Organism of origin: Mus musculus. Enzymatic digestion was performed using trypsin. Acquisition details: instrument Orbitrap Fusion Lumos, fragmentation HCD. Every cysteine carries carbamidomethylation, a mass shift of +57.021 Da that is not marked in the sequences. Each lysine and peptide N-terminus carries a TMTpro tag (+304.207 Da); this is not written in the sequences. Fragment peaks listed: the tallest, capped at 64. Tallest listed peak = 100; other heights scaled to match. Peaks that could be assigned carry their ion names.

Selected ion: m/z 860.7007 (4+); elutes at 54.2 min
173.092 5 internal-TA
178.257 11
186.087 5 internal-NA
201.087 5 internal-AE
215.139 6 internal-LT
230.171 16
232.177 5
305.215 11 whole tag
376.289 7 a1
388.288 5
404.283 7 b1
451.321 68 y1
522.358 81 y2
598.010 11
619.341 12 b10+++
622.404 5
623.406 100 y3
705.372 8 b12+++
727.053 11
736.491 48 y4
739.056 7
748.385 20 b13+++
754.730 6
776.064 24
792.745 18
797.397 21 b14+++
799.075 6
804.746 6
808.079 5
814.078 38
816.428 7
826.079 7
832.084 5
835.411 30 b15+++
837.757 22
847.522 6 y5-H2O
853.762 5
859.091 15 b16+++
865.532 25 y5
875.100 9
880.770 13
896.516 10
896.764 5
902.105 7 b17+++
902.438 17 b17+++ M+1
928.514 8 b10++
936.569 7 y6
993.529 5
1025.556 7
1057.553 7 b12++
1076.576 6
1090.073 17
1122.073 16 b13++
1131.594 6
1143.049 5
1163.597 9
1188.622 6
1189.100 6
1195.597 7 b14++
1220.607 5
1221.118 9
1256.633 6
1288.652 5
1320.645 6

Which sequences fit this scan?
VKEM[Oxidation]TERLEDEEEM[Oxidation]NAELTAK
Match probability: 99%
Other contenders: none close